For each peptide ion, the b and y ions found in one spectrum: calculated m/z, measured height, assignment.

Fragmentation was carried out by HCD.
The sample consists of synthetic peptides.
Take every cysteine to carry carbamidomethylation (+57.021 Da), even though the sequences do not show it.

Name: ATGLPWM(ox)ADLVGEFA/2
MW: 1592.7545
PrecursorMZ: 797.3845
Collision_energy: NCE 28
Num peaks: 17
173.092 2 b2
230.114 5 b3
237.123 100 y2
343.198 14 b4
366.166 2 y3
423.187 6 y4
440.250 1 b5
522.256 4 y5
626.330 4 b6
773.365 6 b7
844.402 4 b8
959.429 9 b9
1072.513 18 b10
1171.582 18 b11
1228.603 9 b12
1251.571 8 y11
1357.646 28 b13

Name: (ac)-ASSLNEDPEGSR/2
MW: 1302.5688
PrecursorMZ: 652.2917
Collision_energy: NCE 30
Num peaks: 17
175.119 5 y1
201.087 5 b2
262.151 2 y2
288.119 15 b3
319.172 13 y3
401.203 5 b4
448.215 2 y4
452.194 2 y8^2
508.736 1 y9^2
515.246 1 b5
545.268 100 y5
644.289 5 b6
660.295 25 y6
789.337 20 y7
903.380 60 y8
1016.464 10 y9
1103.496 3 y10

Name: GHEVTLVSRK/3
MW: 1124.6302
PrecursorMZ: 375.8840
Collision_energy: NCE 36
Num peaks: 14
147.113 6 y1
195.088 83 b2
195.627 1 y3^2
245.161 4 y4^2
262.627 3 b5^2
303.214 5 y2
324.130 100 b3
390.246 92 y3
423.199 32 b4
489.314 93 y4
524.246 17 b5
602.398 18 y5
637.330 3 b6
703.446 7 y6

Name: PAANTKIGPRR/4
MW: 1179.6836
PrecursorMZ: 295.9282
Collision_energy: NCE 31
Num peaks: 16
169.097 28 b2
175.119 51 y1
214.640 5 y3^2
240.134 23 b3
243.151 34 y4^2
299.693 100 y5^2
314.526 7 y8^3
338.205 12 y9^3
354.177 8 b4
363.740 48 y6^2
414.264 78 y7^2
428.273 6 y3
471.286 88 y8^2
485.294 31 y4
506.804 43 y9^2
598.378 14 y5

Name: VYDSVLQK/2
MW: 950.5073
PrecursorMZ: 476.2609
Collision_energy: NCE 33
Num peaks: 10
147.113 13 y1
263.139 12 b2
275.171 31 y2
378.166 4 b3
388.255 40 y3
465.198 7 b4
487.324 10 y4
574.356 32 y5
689.383 100 y6
852.446 59 y7

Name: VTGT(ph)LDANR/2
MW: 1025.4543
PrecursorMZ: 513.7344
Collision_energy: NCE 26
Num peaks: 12
175.119 7 y1
201.123 81 b2
289.162 6 y2
360.199 28 y3
464.200 87 y8^2
475.226 85 y4
552.243 2 b5
588.310 54 y5
667.270 6 b6
769.324 6 y6
826.345 100 y7
927.393 41 y8

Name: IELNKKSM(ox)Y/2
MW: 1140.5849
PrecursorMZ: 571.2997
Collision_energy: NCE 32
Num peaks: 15
182.081 25 y1
243.134 100 b2
329.117 8 y2
356.218 10 b3
393.694 11 y6^2
407.245 5 b7^2
416.149 6 y3
450.236 50 y7^2
514.758 55 y8^2
544.244 25 y4
672.339 23 y5
786.381 42 y6
813.483 5 b7
899.466 63 y7
1028.508 22 y8

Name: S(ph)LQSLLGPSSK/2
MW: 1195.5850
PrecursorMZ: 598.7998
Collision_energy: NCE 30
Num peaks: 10
147.113 16 y1
234.145 5 y2
409.148 10 b3
418.230 17 y4
458.759 5 y9^2
475.251 79 y5
588.335 51 y6
701.419 19 y7
788.451 100 y8
916.510 23 y9

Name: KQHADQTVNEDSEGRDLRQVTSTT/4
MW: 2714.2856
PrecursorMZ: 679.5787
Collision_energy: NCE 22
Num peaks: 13
120.066 12 y1
354.675 6 b6^2
405.199 31 b7^2
454.733 50 b8^2
511.754 6 b9^2
725.368 12 y13^2
782.882 12 y14^2
832.401 6 b22^3
847.403 12 y15^2
866.083 25 b23^3
904.424 100 y16^2
953.959 19 y17^2
1004.483 6 y18^2

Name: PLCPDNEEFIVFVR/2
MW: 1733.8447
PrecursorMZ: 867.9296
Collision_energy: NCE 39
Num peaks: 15
175.119 59 y1
211.144 100 b2
274.187 11 y2
371.175 39 b3
421.256 31 y3
520.324 30 y4
583.254 3 b5
633.408 23 y5
780.477 41 y6
909.519 34 y7
1038.562 18 y8
1152.605 41 y9
1267.632 21 y10
1364.684 79 y11
1524.715 14 y12

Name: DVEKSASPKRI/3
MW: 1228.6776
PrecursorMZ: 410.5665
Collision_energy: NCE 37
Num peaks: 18
215.103 21 b2
257.179 29 y4^2
288.203 11 y2
300.695 11 y5^2
336.214 2 y6^2
344.145 2 b3
379.730 13 y7^2
416.298 28 y3
443.777 18 y8^2
472.240 2 b4
508.298 11 y9^2
513.351 87 y4
559.272 3 b5
600.383 39 y5
630.309 2 b6
671.420 37 y6
758.452 100 y7
886.547 2 y8

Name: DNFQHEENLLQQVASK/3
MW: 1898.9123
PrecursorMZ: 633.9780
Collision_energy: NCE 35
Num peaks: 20
147.113 54 y1
230.077 35 b2
234.145 46 y2
305.182 51 y3
377.146 6 b3
404.250 33 y4
507.699 7 b8^2
532.309 42 y5
564.241 11 b9^2
565.314 4 y10^2
642.263 12 b5
660.367 100 y6
698.365 9 y12^2
762.394 17 y13^2
771.306 16 b6
773.452 61 y7
886.536 12 y8
900.348 28 b7
1014.391 83 b8
1127.475 31 b9

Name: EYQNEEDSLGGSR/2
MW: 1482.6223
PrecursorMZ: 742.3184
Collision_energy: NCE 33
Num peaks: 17
175.119 12 y1
262.151 6 y2
293.113 7 b2
319.172 17 y3
376.194 86 y4
421.172 7 b3
489.278 23 y5
535.215 4 b4
576.310 80 y6
596.265 2 y11^2
664.257 4 b5
677.797 2 y12^2
691.337 70 y7
820.380 86 y8
949.422 57 y9
1063.465 100 y10
1191.524 20 y11

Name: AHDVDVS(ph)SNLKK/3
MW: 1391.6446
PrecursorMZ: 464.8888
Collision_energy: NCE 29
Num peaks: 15
147.113 60 y1
209.103 100 b2
212.103 6 b4^2
251.671 4 y4^2
269.616 7 b5^2
275.208 16 y2
295.187 6 y5^2
324.130 32 b3
388.292 15 y3
423.199 23 b4
502.335 18 y4
503.187 6 b9^2
538.226 91 b5
637.294 7 b6
855.434 7 y7